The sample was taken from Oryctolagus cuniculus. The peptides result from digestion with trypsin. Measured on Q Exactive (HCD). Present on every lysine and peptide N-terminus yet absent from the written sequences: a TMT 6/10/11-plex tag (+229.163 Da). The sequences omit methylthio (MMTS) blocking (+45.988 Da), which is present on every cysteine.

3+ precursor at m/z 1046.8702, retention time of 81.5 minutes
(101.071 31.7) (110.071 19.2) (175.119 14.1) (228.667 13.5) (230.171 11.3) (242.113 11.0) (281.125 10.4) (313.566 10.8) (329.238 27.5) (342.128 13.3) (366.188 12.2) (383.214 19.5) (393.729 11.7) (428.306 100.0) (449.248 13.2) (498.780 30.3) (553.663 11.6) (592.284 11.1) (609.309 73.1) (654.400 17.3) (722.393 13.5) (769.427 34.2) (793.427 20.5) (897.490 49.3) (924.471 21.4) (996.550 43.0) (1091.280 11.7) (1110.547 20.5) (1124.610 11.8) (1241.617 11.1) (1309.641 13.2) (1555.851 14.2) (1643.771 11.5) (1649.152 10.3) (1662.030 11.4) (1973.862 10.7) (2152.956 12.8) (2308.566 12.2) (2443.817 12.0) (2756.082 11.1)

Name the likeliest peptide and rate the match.
VVPEDQVQSTALSVM[Oxidation]AQWMAIPEHAR
Probability: 99%
Next best: n/a

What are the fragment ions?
{"b2+": 428.306, "y5+": 609.309, "b6+": 897.490, "b7+": 996.550, "b5+": 769.427, "Q immonium": 101.071, "b1+": 329.238, "y8+": 924.471, "y7+": 793.427, "y9+": 1110.547, "y3+": 383.214, "H immonium": 110.071, "b4+": 654.400, "y1+": 175.119, "y6+": 722.393, "PED internal": 342.128, "y11+": 1309.641, "y3-NH3+": 366.188, "b8+": 1124.610, "cleaved tag": 230.171, "y5-NH3+": 592.284}

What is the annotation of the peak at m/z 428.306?
Assignment for m/z 428.306: b2+, i.e. the first 2 residues (VV), charge 1+.

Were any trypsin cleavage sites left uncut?
None.